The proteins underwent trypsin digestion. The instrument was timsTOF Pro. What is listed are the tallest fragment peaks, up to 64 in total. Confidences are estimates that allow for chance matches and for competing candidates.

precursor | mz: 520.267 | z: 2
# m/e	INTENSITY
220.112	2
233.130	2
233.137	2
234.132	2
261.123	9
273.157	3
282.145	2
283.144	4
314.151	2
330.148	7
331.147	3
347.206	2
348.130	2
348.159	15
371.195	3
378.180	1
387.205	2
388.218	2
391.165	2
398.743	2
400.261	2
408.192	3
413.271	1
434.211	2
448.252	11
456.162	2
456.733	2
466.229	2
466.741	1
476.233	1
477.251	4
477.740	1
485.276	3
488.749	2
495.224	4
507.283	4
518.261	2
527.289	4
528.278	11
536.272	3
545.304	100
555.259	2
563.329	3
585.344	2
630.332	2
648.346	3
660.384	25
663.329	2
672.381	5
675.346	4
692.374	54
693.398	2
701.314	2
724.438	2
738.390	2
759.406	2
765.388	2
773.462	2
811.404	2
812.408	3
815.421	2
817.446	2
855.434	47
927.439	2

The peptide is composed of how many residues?
9 residues long.

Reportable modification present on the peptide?
Negative.

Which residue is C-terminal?
Residue: arginine (R).

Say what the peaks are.
347.206 y3+ +TAR
448.252 y4+ +T
545.304 y5+ +P
273.157 y5++
692.374 y6+ +F
855.434 y7+ +Y
348.159 b3+ +SPY
495.224 b4+ +F
527.289 y5-H2O+
528.278 y5-NH3+
675.346 y6-NH3+
330.148 b3-H2O+
233.130 internal PY-CO
261.123 internal PY
371.195 internal PTTA
408.192 internal PYF

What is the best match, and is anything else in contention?
SPYFPTTAR
Reliability: 99%